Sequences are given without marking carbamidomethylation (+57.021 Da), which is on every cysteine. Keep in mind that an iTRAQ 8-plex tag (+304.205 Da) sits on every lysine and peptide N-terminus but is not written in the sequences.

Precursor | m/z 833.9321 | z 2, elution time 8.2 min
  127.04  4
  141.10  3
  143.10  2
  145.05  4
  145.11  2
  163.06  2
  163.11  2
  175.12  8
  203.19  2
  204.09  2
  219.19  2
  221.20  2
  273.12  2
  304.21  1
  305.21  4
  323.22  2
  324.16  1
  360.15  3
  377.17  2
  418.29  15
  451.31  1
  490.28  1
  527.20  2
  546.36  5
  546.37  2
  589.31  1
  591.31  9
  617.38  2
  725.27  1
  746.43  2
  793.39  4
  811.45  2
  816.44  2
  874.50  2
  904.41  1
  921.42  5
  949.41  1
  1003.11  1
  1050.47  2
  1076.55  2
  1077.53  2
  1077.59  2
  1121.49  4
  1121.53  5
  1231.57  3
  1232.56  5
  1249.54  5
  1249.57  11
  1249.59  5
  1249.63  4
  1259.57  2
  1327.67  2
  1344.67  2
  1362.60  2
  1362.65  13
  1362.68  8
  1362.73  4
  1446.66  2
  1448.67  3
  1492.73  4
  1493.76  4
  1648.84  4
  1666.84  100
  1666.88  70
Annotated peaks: 175.12: y1 +R, 377.17: y3 +SD, 591.31: y5 +TI, 921.42: y8 +QSD, 1050.47: y9 +E, 1121.49: y10 +A, 1249.57: y11 +Q, 418.29: b1 +I, 546.36: b2 +Q, 617.38: b3 +A, 746.43: b4 +E, 874.50: b5 +Q, 1076.55: b7 +SD, 1492.73: b11, 273.12: y2-NH3, 360.15: y3-NH3, 904.41: y8-NH3, 1231.57: y11-H2O, 1232.56: y11-NH3
Matches:
1. IQAEQSDTISDR [confident]
Intensity explained: 23% | Bond coverage: 8 of 11 | Residues whose order the peaks leave open: S6-D7, T8-I9, S10-D11

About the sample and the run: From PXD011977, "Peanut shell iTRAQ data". The sample was prepared from Arachis hypogaea. Experimental condition: run type: fraction series; material: shell; extract: high-pH reversed-phase peptide fraction; itraq channels: mixed treatment conditions. enzyme=trypsin. Spectrometer: TripleTOF 5600.